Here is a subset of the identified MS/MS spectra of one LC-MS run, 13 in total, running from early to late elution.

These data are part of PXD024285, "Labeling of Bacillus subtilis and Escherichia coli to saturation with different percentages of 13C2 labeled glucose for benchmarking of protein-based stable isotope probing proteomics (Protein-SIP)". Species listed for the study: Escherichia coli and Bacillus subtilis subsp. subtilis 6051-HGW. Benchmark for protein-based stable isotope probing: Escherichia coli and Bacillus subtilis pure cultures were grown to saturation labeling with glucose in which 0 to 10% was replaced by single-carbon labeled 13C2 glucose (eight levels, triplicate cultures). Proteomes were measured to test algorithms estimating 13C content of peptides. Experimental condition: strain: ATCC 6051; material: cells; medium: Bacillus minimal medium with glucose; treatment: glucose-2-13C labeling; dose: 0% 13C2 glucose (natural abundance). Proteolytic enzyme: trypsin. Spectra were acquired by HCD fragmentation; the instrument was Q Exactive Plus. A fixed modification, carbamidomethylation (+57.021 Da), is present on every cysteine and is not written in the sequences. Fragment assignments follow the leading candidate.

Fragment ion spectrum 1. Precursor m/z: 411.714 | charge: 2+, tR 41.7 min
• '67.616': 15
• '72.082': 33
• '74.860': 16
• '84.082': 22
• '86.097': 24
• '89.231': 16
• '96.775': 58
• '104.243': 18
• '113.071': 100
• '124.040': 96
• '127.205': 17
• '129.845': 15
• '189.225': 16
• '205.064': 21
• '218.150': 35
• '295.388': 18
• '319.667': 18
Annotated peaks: 218.150 y(2); 205.064 b(2); 72.082 Imm-V; 84.082 Imm-K-17
Interpretation: GM[Oxidation]VMAVAK (85%) / GMVM[Oxidation]AVAK (5%)
The fragments leave the site open.
Molecular formula: C34H63N9O10S2

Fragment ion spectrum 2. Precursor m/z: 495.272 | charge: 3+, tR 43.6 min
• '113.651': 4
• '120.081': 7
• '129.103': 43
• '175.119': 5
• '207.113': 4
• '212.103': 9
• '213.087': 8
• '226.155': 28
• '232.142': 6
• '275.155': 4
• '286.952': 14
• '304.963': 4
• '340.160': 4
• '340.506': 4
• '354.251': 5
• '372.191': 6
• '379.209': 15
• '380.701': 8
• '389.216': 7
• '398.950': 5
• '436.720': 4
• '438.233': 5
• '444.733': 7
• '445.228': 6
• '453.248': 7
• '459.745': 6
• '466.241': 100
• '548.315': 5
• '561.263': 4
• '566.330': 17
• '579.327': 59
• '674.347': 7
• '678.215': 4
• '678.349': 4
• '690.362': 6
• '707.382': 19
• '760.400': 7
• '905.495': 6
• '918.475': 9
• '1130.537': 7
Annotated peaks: 175.119 y(1); 232.142 y(2); 379.209 y(3); 466.241 y(4); 579.327 y(5); 707.382 y(6); 918.475 y(8); 459.745 y(8)^2+; 678.349 y(12)^2+; 226.155 b(2); 354.251 b(3); 566.330 b(5); 389.216 b(7)^2+; 905.495 b(8); 453.248 b(8)^2+; 690.362 y(6)-17; 548.315 b(5)-18; 275.155 b(5)-17^2+; 760.400 b(7)-17; 380.701 b(7)-17^2+; 444.733 b(8)-17^2+; 212.103 PN internal; 213.087 PD internal; 340.160 PNQ internal; 438.233 PKPD internal; 120.081 Imm-F
Interpretation: KPKPDPNQLSFGR (99%)
Molecular formula: C66H106N20O19

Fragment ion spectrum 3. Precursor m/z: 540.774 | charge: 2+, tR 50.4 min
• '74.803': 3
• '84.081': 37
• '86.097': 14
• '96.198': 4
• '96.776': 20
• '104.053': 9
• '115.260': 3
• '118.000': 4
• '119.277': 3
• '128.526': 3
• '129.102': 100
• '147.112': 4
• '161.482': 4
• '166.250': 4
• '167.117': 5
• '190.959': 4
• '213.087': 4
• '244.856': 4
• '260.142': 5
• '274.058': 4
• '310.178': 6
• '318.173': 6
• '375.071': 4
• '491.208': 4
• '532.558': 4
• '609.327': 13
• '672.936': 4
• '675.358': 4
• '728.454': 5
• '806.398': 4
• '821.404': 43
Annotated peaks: 147.112 y(1); 310.178 y(2); 609.327 y(5); 821.404 y(7); 260.142 b(2); 129.102 y(1)-18; 84.081 Imm-K-17; 86.097 Imm-L/I; 104.053 Imm-M
Interpretation: KMPDIGEYK (99%)
Molecular formula: C48H77N11O15S

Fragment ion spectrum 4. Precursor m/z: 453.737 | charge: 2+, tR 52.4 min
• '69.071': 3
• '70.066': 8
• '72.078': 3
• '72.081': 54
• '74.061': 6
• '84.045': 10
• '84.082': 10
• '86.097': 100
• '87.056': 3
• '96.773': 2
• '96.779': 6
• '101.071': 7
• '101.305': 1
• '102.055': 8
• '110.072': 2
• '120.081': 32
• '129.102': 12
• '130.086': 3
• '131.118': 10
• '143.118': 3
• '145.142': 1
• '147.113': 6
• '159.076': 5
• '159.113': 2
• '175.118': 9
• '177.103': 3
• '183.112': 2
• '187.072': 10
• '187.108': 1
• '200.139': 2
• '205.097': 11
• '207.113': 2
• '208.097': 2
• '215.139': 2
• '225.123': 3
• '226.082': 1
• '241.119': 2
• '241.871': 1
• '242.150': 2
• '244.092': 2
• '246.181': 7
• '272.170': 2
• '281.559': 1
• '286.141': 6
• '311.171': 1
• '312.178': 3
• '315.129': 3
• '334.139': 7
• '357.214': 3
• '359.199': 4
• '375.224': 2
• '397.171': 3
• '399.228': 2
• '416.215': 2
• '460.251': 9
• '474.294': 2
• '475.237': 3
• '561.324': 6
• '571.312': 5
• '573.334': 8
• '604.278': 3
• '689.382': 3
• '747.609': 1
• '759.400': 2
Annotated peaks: 175.118 y(1); 272.170 y(2); 359.199 y(3); 460.251 y(4); 573.334 y(5); 759.400 y(7); 205.097 b(2); 334.139 b(3); 177.103 a(2); 159.076 GE-28 internal; 187.072 GE internal; 215.139 LT internal; 286.141 TSP internal; 70.066 Imm-P; 74.061 Imm-T; 84.045 Imm-E-18; 86.097 Imm-L/I; 102.055 Imm-E; 120.081 Imm-F
Interpretation: FGELTSPR (99%)
Molecular formula: C40H63N11O13

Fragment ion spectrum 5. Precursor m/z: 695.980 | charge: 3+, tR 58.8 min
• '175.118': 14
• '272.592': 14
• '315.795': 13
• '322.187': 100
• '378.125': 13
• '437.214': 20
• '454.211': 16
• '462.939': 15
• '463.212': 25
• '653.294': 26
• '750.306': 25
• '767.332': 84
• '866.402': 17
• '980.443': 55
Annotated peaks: 175.118 y(1); 322.187 y(2); 437.214 y(3); 653.294 y(5); 767.332 y(6); 866.402 y(7); 980.443 y(8); 750.306 y(6)-17; 463.212 b(8)-18^2+
Interpretation: QAVYHENTYNVNTDDFR (90%)
Molecular formula: C90H128N26O32

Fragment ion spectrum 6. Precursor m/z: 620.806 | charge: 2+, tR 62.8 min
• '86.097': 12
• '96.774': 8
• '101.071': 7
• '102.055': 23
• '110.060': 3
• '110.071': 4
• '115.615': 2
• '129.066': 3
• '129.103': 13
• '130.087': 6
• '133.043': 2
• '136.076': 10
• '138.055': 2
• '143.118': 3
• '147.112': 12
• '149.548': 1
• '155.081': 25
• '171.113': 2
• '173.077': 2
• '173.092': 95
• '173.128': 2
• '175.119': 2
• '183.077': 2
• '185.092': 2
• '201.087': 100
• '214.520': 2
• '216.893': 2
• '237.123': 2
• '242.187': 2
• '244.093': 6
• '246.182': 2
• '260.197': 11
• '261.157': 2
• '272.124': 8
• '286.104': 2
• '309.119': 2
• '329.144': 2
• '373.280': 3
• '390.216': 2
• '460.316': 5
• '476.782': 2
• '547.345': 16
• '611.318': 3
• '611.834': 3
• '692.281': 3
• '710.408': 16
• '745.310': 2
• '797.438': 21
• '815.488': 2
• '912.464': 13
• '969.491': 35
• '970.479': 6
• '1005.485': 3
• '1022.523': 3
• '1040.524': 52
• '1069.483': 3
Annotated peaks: 147.112 y(1); 260.197 y(2); 373.280 y(3); 460.316 y(4); 547.345 y(5); 710.408 y(6); 797.438 y(7); 912.464 y(8); 969.491 y(9); 1040.524 y(10); 201.087 b(2); 272.124 b(3); 329.144 b(4); 129.103 y(1)-18; 130.087 y(1)-17; 242.187 y(2)-18; 390.216 y(7)-18^2+; 1022.523 y(10)-18; 183.077 b(2)-18; 173.092 a(2); 101.071 AG-28 internal; 129.066 AG internal; 244.093 AGD internal; 86.097 Imm-L/I; 102.055 Imm-E; 136.076 Imm-Y
Interpretation: AEAGDSYSSILK (99%)
Molecular formula: C53H85N13O21

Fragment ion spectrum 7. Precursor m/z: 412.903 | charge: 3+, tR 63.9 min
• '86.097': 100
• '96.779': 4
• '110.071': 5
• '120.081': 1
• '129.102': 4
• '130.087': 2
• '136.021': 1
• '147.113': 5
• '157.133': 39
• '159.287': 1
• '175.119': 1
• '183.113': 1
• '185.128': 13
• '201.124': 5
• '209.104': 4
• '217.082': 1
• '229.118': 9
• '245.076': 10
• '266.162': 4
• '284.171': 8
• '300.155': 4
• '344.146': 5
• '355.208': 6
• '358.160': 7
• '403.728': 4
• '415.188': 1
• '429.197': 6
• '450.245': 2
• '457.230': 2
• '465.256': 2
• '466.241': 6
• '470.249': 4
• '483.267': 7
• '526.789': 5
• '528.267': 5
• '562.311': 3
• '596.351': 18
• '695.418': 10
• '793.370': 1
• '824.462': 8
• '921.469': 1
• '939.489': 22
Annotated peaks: 147.113 y(1); 284.171 y(2); 355.208 y(3); 483.267 y(4); 596.351 y(5); 695.418 y(6); 824.462 y(7); 939.489 y(8); 470.249 y(8)^2+; 526.789 y(9)^2+; 562.311 y(10)^2+; 185.128 b(2); 129.102 y(1)-18; 130.087 y(1)-17; 266.162 y(2)-18; 465.256 y(4)-18; 466.241 y(4)-17; 403.728 y(7)-18^2+; 157.133 a(2); 201.124 ID-28 internal; 209.104 AH internal; 217.082 DE-28 internal; 229.118 ID internal; 245.076 DE internal; 300.155 AID internal; 344.146 DEV internal; 358.160 IDE internal; 429.197 AIDE internal; 450.245 IQAH internal; 457.230 IDEV internal; 86.097 Imm-L/I; 110.071 Imm-H
Interpretation: IAIDEVIQAHK (99%)
Molecular formula: C55H93N15O17

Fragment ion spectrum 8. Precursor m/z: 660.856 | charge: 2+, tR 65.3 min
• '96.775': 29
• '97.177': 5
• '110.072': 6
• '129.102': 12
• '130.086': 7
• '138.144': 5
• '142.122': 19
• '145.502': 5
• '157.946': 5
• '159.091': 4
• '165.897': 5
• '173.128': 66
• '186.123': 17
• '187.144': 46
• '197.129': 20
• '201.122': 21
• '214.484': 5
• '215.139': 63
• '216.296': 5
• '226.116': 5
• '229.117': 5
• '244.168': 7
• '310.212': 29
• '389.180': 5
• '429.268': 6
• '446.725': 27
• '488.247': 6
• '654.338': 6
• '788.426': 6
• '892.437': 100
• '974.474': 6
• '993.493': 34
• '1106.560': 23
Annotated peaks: 892.437 y(7); 446.725 y(7)^2+; 993.493 y(8); 1106.560 y(9); 215.139 b(2); 429.268 b(4); 129.102 y(1)-18; 130.086 y(1)-17; 488.247 y(8)-18^2+; 197.129 b(2)-18; 310.212 b(3)-18; 187.144 a(2); 201.122 VE-28 internal; 226.116 PQ internal; 229.117 VE internal; 389.180 PQY internal
Interpretation: ITITPQYVEEK (90%)
Molecular formula: C60H97N13O20

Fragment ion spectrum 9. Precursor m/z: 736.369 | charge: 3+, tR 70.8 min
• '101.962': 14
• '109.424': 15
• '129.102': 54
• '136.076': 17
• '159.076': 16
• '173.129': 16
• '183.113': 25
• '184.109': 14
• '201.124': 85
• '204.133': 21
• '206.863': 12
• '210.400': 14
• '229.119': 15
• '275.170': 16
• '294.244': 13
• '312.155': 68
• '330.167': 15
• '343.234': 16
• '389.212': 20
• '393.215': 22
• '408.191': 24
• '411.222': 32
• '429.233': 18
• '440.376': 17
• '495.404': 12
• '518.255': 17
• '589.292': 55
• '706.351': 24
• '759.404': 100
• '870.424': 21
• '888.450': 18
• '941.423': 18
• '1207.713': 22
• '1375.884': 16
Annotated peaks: 204.133 y(2); 275.170 y(3); 389.212 y(4); 518.255 y(5); 589.292 y(6); 759.404 y(8); 229.119 b(2); 330.167 b(3); 429.233 b(4); 129.102 y(1)-18; 870.424 y(9)-17; 312.155 b(3)-18; 411.222 b(4)-18; 201.124 a(2); 159.076 TG internal; 136.076 Imm-Y
Interpretation: EVTVLYGSQTGNAQGLAENAGK (90%)
Molecular formula: C93H151N27O35

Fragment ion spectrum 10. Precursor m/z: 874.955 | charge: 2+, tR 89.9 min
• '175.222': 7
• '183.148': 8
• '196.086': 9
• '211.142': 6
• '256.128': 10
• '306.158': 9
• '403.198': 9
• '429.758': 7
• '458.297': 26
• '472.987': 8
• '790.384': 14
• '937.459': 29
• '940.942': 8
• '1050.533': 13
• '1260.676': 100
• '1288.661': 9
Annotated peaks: 306.158 y(2); 790.384 y(6); 937.459 y(7); 1050.533 y(8); 1260.676 y(10); 256.128 b(3)-18; 183.148 PI-28 internal; 211.142 PI internal
Interpretation: VSSSQPILFLQQDMR (90%)
Molecular formula: C76H125N21O24S

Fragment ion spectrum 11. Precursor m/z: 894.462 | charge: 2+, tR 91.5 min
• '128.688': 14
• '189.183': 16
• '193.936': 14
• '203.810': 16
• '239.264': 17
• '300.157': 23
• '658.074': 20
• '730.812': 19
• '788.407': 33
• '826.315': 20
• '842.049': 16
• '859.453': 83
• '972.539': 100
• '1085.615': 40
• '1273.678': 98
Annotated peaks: 788.407 y(8); 859.453 y(9); 972.539 y(10); 1085.615 y(11); 1273.678 y(13); 300.157 b(3)
Interpretation: GELSQGMILAGEADGVLK (90%)
Molecular formula: C76H130N20O27S

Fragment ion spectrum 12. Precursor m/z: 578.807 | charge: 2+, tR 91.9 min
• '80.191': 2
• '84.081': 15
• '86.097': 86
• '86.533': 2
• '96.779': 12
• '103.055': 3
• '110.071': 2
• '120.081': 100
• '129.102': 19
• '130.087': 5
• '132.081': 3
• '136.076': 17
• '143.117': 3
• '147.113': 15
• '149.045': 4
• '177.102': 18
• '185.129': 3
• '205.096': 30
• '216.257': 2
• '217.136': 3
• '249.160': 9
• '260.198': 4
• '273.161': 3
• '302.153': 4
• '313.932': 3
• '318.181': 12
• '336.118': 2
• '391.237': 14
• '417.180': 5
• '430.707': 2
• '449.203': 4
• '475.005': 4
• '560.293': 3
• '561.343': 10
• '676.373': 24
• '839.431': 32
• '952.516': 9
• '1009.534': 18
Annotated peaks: 147.113 y(1); 260.198 y(2); 391.237 y(3); 561.343 y(5); 676.373 y(6); 839.431 y(7); 952.516 y(8); 1009.534 y(9); 205.096 b(2); 318.181 b(3); 129.102 y(1)-18; 130.087 y(1)-17; 177.102 a(2); 302.153 GIM internal; 336.118 YDG internal; 417.180 DGIM internal; 449.203 GLYD internal; 84.081 Imm-K-17; 86.097 Imm-L/I; 120.081 Imm-F; 136.076 Imm-Y
Interpretation: FGLYDGIMIK (99%)
Molecular formula: C55H85N11O14S

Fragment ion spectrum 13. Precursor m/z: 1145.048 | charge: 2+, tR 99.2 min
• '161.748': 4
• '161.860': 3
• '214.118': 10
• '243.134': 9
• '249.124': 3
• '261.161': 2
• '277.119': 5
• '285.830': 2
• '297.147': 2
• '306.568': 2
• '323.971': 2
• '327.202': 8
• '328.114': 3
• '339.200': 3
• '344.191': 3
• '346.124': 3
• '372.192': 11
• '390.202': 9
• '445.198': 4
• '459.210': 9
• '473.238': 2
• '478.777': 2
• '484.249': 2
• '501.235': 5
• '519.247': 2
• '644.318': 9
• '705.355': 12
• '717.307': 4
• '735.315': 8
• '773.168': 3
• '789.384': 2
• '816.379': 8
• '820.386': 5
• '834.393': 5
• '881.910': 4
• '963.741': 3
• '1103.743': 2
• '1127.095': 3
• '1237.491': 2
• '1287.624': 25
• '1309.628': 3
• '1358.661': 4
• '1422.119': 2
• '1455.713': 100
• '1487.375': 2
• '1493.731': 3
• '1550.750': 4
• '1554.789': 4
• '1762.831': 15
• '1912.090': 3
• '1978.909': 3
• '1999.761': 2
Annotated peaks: 705.355 y(6); 820.386 y(7); 1287.624 y(11); 644.318 y(11)^2+; 1358.661 y(12); 1455.713 y(13); 1554.789 y(14); 277.119 b(2); 390.202 b(3); 519.247 b(4); 735.315 b(6); 834.393 b(7); 372.192 b(3)-18; 501.235 b(4)-18; 717.307 b(6)-18; 816.379 b(7)-18; 249.124 a(2); 243.134 LE internal; 261.161 FL internal; 328.114 ETD-18 internal; 339.200 PQI internal; 346.124 ETD internal; 459.210 LETD internal
Interpretation: EFLETDVPAPQIEDANEMLK (90%)
Molecular formula: C100H157N23O36S
Another precursor seems to contribute: VNIVTPDGPVYDADIEMVSVR (2+), giving 214.118 b(2); 327.202 b(3); 1493.731 y(13); 1550.750 y(14); 1762.831 y(16)